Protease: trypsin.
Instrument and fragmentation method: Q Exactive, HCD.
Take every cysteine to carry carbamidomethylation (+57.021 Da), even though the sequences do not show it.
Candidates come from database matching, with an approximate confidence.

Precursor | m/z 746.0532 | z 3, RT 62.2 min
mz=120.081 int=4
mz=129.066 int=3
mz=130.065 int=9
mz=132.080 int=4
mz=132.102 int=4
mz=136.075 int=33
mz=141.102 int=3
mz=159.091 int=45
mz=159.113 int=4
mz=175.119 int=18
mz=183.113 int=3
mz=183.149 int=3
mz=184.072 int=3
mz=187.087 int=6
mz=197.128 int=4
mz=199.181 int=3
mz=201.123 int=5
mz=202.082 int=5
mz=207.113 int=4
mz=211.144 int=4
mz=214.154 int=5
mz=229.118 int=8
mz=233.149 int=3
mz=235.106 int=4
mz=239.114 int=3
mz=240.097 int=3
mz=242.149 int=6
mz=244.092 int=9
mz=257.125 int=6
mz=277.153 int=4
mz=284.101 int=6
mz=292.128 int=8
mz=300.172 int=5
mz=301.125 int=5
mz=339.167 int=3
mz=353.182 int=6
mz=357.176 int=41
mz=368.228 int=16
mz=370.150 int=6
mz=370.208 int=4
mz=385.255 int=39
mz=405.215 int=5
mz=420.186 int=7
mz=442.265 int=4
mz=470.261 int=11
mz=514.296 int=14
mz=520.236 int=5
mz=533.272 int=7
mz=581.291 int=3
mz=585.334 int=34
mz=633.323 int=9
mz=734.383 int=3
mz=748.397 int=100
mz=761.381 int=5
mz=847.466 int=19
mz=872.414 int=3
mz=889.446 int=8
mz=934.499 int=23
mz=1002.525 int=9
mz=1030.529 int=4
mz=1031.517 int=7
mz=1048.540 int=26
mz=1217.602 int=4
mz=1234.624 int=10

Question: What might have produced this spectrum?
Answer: LDQLYQQLWNSVYAEPLR (confident, 99%)

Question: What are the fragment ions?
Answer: 748.397 -> y6; 159.091 -> imm. W; 357.176 -> b3; 385.255 -> y3; 585.334 -> y5; 136.075 -> imm. Y; 1048.540 -> y9; 934.499 -> y8; 847.466 -> y7; 175.119 -> y1; 368.228 -> y3-NH3; 514.296 -> y4; 470.261 -> b4; 1234.624 -> y10; 1002.525 -> b8; 244.092 -> int. DQ; 633.323 -> b5; 229.118 -> b2; 889.446 -> b7; 292.128 -> int. YQ; 1031.517 -> y9-NH3; 533.272 -> int. QLYQ; 420.186 -> int. YQQ; 257.125 -> int. QQ; 242.149 -> int. QL; 214.154 -> int. QL-CO; 405.215 -> int. QLY; 761.381 -> b6; 201.123 -> a2; 520.236 -> int. DQLY; 202.082 -> int. NS; 300.172 -> int. LW; 1030.529 -> y9-H2O; 235.106 -> int. YA; 207.113 -> int. YA-CO; 277.153 -> int. LY; 1217.602 -> y10-NH3; 370.208 -> int. QQL; 211.144 -> int. PL; 442.265 -> a4; 872.414 -> b7-NH3; 183.149 -> int. PL-CO; 184.072 -> int. NS-H2O; 339.167 -> b3-H2O

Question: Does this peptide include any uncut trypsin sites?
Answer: No site was missed.

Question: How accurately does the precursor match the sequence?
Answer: The expected m/z is 746.0514, making the error +2.4 ppm.